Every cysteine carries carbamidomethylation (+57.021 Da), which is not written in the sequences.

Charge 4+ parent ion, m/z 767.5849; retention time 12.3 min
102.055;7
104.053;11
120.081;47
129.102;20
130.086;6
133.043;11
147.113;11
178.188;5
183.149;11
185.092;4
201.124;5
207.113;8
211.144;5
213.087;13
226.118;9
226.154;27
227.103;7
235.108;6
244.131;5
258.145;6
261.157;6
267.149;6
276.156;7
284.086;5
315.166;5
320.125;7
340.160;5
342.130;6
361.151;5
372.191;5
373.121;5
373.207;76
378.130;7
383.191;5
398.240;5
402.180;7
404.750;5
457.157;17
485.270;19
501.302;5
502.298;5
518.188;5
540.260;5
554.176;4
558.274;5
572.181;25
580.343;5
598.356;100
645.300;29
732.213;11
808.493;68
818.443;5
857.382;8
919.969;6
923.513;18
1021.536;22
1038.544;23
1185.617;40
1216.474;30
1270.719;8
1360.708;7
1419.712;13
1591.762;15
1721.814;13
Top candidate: DKAGLCPDEDDMEGDSFFDDPIPKPEK (99%)
Formula: C131H195N31O50S2 | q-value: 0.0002 | Observed mass: 3066.310 Da | Residues whose order the peaks leave open: D1-K2, P7-D8, E9-D11, M12-E13, G14-D15, S16-F17, P21-I22
Ions assigned:
102.055,E immonium
104.053,M immonium
120.081,F immonium
129.102,y1-H2O
130.086,y1-NH3
133.043,C(cam) immonium
147.113,y1
183.149,internal PI-CO
185.092,internal PD-CO
207.113,internal SF-CO
211.144,internal PI
213.087,internal PD
226.118,b2-H2O
226.154,internal PK
227.103,b2-NH3
235.108,internal SF
244.131,b2
258.145,y2-H2O
276.156,y2
315.166,b3
342.130,internal PDE
372.191,b4
373.207,y3
378.130,internal FDD
402.180,internal AGLC
404.750,y7 2+
457.157,internal PDED
485.270,b5
501.302,y4
572.181,internal PDEDD
580.343,y5-H2O
598.356,y5
645.300,b6
808.493,y7
857.382,b8
923.513,y8
1038.544,y9
1185.617,y10
1216.474,b11
1419.712,y12
1591.762,y14

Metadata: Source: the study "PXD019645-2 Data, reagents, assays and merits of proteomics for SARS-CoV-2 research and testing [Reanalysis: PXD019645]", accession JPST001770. The peptides come from proteins digested with trypsin. Recorded on Orbitrap Fusion Lumos.